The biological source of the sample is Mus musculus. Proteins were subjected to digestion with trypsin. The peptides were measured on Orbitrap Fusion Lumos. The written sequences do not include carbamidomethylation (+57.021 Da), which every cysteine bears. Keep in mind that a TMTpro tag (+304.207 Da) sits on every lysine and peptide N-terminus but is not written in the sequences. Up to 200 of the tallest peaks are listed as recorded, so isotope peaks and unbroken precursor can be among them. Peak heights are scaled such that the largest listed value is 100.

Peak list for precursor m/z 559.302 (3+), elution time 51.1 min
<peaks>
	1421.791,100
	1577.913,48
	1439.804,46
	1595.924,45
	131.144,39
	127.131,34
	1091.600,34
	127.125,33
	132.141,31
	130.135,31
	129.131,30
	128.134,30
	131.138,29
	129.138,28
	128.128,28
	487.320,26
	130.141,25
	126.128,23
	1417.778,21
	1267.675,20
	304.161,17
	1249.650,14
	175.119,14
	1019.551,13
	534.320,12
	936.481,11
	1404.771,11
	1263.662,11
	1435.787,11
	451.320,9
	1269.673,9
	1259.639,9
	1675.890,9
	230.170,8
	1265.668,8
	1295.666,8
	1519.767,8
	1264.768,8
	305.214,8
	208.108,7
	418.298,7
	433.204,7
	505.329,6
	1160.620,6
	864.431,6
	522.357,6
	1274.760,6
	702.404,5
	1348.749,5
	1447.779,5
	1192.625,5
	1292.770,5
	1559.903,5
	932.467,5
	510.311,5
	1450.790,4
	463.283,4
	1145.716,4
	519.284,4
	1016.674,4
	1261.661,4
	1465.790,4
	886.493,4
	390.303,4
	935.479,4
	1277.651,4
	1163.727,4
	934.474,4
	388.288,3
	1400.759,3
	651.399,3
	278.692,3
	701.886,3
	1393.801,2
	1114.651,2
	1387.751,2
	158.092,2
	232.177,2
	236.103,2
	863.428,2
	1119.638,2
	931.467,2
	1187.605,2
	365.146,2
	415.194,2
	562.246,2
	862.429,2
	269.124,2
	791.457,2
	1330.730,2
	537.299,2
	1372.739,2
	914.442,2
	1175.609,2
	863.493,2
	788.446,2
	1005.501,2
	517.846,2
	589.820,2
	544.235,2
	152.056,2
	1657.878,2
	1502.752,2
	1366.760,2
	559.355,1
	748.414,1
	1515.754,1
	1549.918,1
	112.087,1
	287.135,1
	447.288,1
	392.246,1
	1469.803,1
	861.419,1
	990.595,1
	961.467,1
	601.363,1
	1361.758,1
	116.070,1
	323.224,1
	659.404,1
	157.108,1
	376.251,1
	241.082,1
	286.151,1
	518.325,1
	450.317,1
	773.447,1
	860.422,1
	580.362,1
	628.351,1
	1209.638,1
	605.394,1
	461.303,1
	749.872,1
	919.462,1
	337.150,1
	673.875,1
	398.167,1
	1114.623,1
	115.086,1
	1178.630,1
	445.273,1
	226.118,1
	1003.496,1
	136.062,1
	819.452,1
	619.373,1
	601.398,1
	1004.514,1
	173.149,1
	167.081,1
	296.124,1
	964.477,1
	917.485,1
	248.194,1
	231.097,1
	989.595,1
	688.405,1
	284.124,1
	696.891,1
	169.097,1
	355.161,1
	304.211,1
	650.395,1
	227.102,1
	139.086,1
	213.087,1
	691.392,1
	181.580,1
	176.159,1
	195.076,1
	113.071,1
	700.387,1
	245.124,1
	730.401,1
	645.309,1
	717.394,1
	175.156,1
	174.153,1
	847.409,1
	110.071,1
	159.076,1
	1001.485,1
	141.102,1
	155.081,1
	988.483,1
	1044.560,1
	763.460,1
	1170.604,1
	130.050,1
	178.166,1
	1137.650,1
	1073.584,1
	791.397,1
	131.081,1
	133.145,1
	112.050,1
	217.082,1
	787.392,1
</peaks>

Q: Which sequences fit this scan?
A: IS[Phospho]PKEEER - almost certain, 99%

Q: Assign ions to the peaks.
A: immonium R-NH3 112.087, reporter 126.128, reporter 127.125, reporter 127.131, reporter 128.128, reporter 128.134, reporter 129.131, reporter 129.138, reporter 130.135, reporter 130.141, reporter 131.138, reporter 131.144, reporter 132.141, reporter 133.145, y1-H2O 157.108, y1-NH3 158.092, y1 175.119, y2-H2O 286.151, y2-NH3 287.135, y2 304.161, whole tag 305.214, a1 390.303, y3-H2O 415.194, b1 418.298, y3 433.204, b2-H3PO4 487.320, y6-H2O++ 537.299, y4-H2O 544.235, y4 562.246, b7-H3PO4++ 702.404, b4-H3PO4 1016.674, y6-H2O 1073.584, y6 1091.600, b4 1114.651, b5-H3PO4 1145.716, y7-H3PO4 1160.620, b6-H3PO4 1274.760, b6 1372.739, precursor 1675.890

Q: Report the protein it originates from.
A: Protein phosphatase 1 regulatory subunit 12A (Ppp1r12a, Q9DBR7), residues 421 to 428.

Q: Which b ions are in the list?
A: b1, b4 and b6.